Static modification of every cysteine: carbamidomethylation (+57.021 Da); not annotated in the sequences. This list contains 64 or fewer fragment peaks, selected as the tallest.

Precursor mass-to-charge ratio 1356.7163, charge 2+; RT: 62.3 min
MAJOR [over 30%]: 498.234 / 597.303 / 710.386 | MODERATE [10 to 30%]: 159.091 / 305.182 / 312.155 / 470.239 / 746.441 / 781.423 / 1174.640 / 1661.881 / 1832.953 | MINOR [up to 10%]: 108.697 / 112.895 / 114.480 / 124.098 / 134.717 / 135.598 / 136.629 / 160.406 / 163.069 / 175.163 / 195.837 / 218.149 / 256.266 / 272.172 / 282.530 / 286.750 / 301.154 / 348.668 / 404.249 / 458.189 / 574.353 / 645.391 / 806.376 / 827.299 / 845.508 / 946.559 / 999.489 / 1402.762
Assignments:
ion	m/z
y(2) +AK	218.15
y(3) +S	305.18
y(4) +V	404.25
y(6) +GI	574.35
y(7) +A	645.39
y(8) +T	746.44
y(9) +V	845.51
y(10) +T	946.56
y(12) +NN	1174.64
y(16)	1661.88
y(18) +GN	1832.95
b(3) +(+26)-VGE	312.16
b(4) +W	498.23
b(5) +V	597.30
b(6) +I	710.39
b(7) +A	781.42
a(4)	470.24
W immonium	159.09
Sequence: (+26)-VGEWVIAVGNPYNLNNTVTAGIVSAK
Estimated confidence: good
Modified residues: an acetaldehyde adduct on the N-terminus
Calculated monoisotopic mass: 2711.4283 Da
Error: -3.8 ppm
Explained intensity: 80%
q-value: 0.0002
Residues whose order the peaks leave open: V1-E3, G9-N10, P11-L14, G21-I22, A25-K26

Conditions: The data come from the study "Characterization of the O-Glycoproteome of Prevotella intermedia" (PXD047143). organism=Prevotella intermedia ATCC 25611 = DSM 20706. Experimental condition: strain: ATCC 25611. Digestion was done with trypsin. Acquisition was done on Orbitrap Fusion Lumos.